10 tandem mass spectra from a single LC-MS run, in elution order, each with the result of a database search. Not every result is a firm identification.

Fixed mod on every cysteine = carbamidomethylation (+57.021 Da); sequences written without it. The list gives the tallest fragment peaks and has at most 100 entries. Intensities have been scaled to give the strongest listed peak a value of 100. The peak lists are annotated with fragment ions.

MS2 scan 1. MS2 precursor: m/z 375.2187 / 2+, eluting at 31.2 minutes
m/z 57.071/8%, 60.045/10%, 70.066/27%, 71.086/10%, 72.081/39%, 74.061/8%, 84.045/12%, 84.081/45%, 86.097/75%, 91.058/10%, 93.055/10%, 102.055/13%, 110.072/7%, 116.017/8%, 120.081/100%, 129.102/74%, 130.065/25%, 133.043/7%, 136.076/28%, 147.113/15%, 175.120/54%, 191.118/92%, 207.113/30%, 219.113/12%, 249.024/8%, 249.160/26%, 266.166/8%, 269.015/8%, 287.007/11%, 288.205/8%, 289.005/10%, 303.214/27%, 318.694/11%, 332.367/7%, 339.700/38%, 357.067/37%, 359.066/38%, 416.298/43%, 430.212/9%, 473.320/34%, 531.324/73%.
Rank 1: none found

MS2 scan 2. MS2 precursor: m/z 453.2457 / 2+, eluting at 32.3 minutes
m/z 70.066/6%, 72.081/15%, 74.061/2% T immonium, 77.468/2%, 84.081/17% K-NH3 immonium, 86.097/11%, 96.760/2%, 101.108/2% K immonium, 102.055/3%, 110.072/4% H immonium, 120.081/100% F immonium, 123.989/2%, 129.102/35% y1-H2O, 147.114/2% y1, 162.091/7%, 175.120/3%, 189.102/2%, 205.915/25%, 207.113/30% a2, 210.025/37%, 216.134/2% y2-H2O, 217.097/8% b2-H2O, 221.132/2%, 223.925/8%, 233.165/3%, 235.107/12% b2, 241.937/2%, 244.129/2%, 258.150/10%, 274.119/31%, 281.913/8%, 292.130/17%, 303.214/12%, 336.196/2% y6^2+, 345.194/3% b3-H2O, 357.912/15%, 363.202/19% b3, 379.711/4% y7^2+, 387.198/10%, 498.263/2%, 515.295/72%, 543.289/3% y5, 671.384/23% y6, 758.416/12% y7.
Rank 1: FSKHATSK - 0.50

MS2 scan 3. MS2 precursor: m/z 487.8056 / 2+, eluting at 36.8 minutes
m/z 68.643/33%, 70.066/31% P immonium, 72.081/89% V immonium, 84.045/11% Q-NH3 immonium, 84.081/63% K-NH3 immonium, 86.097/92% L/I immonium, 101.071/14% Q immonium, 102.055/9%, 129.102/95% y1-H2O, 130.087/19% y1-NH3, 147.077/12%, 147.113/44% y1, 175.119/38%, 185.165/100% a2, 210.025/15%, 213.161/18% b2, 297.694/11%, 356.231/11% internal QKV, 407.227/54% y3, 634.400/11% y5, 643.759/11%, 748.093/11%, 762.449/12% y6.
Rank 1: VIQKVPYK - 0.75

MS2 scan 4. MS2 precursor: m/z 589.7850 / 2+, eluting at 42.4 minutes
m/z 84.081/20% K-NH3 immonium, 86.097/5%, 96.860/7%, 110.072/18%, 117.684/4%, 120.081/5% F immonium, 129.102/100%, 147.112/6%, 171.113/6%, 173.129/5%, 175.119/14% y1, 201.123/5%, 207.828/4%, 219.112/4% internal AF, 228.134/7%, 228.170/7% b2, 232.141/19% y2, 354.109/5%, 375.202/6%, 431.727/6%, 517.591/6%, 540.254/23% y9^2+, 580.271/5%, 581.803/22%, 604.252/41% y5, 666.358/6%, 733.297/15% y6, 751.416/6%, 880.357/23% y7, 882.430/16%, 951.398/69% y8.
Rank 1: VKAFEPCDGR - 0.99

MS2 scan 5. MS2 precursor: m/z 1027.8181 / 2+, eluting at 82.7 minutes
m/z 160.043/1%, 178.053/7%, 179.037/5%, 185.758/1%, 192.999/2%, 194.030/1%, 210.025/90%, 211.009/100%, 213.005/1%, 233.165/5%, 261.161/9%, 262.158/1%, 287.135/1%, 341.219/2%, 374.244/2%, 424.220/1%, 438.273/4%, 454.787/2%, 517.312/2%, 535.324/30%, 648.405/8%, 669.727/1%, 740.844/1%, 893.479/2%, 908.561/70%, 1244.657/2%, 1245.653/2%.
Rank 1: none found

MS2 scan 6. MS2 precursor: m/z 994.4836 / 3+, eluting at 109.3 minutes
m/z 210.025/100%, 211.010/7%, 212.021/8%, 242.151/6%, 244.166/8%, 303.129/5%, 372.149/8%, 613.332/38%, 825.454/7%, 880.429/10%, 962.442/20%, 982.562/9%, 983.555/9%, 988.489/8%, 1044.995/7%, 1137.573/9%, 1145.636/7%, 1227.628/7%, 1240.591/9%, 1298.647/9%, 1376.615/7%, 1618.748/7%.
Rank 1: none found

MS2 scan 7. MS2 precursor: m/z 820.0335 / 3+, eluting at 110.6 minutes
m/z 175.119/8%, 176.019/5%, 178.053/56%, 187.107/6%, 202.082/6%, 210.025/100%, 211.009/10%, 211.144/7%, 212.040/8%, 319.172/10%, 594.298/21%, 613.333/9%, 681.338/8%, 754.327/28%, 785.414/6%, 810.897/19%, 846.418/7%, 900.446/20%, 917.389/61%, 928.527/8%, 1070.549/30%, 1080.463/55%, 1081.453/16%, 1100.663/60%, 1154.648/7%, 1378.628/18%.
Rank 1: no peptide assigned

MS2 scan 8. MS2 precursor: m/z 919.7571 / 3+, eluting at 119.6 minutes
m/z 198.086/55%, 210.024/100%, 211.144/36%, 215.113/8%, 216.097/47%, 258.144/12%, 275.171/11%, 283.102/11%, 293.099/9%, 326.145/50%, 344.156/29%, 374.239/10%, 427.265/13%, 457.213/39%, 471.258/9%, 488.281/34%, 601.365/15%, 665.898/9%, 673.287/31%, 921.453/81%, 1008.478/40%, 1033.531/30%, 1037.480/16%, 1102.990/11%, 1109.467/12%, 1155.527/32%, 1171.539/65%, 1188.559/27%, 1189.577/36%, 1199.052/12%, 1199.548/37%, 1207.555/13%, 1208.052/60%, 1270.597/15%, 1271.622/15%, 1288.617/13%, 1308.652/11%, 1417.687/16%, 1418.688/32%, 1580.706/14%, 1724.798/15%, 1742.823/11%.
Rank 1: not identified

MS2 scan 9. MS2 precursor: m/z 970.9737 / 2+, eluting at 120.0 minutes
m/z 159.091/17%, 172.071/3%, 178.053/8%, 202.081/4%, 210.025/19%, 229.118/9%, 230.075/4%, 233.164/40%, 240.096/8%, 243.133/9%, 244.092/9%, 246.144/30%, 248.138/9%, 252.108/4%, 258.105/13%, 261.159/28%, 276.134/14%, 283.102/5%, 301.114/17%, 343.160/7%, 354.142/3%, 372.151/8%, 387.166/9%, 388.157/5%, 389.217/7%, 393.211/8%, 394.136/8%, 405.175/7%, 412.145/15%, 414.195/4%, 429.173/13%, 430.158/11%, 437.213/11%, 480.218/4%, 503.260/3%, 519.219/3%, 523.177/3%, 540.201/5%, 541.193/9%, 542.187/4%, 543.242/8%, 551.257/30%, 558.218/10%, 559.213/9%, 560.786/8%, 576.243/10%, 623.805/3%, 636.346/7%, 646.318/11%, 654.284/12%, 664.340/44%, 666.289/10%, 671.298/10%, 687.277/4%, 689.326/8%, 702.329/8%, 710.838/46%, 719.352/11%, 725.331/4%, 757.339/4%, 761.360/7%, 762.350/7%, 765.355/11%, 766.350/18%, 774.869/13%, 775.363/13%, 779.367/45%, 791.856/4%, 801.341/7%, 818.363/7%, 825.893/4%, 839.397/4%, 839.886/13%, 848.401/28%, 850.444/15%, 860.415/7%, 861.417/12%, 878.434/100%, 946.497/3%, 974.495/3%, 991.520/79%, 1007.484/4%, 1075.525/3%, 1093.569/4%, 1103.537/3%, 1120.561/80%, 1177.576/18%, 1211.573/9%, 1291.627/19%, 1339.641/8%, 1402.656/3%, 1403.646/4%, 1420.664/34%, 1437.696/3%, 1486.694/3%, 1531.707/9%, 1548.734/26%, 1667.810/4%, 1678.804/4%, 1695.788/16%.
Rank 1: unidentified

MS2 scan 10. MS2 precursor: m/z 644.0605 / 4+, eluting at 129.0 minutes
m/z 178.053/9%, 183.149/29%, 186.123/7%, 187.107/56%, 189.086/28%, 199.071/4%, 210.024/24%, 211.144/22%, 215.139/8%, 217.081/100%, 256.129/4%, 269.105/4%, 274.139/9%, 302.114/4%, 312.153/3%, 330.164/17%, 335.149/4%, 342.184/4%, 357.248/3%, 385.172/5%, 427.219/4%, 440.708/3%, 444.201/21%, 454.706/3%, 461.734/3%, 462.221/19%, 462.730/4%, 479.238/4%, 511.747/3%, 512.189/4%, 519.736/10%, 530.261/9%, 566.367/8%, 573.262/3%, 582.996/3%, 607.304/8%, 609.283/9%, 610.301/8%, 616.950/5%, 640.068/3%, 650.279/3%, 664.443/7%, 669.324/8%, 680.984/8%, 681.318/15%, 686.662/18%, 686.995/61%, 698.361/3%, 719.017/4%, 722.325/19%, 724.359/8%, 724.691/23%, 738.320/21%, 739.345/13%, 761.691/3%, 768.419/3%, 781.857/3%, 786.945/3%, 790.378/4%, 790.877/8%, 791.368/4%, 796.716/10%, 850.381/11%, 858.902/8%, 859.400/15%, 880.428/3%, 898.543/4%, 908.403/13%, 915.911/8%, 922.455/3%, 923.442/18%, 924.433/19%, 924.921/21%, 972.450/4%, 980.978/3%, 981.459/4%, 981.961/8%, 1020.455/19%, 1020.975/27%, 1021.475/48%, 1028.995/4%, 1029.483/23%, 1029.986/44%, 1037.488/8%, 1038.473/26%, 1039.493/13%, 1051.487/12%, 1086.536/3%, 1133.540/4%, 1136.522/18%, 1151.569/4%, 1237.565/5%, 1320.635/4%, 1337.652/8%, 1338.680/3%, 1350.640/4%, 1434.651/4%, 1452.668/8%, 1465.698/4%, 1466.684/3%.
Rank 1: unassigned

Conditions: Organism: Arabidopsis thaliana. Sample details: strain: Col-0; material: flower buds. The peptides result from digestion with trypsin. Data were collected on Q Exactive.